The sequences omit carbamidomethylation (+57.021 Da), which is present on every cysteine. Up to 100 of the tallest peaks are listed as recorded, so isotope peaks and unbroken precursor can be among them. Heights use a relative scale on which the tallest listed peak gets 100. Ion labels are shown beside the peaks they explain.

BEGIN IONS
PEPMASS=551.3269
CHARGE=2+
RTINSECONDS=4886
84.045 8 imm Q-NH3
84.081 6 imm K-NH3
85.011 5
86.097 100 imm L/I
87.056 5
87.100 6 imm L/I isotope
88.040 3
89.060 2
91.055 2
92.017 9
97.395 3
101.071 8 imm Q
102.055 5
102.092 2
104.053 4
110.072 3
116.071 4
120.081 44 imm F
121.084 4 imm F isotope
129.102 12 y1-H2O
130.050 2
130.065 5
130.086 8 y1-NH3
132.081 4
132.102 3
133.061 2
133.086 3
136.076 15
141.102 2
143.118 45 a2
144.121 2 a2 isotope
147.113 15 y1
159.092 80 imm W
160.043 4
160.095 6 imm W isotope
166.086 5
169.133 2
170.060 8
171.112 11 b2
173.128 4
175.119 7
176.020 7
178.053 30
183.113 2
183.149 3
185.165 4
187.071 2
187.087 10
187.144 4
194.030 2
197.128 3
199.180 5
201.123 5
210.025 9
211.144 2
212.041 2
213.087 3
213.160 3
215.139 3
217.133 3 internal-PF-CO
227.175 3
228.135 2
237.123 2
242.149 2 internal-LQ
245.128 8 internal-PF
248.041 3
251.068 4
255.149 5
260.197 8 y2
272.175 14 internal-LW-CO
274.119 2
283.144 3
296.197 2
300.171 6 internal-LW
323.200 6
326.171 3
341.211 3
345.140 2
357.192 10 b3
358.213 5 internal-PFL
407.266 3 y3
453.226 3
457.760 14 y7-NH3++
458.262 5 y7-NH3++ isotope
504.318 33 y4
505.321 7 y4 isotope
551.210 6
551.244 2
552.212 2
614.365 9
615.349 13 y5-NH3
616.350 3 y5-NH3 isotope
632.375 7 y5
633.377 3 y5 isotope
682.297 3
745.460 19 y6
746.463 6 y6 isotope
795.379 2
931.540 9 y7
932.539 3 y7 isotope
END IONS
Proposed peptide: GLWLQPFLK
Reliability: 99%
Modified residues: none; Calculated mass: 1100.6383 Da; Bond coverage: 7 of 8; Protein: Serpin domain-containing protein (PLOB_00010097, A0ABN8NEP4); Location: 176-184; Measured neutral mass: 1100.639 Da

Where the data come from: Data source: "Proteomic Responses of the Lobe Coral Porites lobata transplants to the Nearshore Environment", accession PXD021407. The sample under study is from Porites lobata. Sample conditions: material: coral fragment; extract: host S9 post-mitochondrial protein fraction, tryptic digest. The digest was prepared with trypsin. Mass spectrometer: Q Exactive. Fragmentation method: HCD.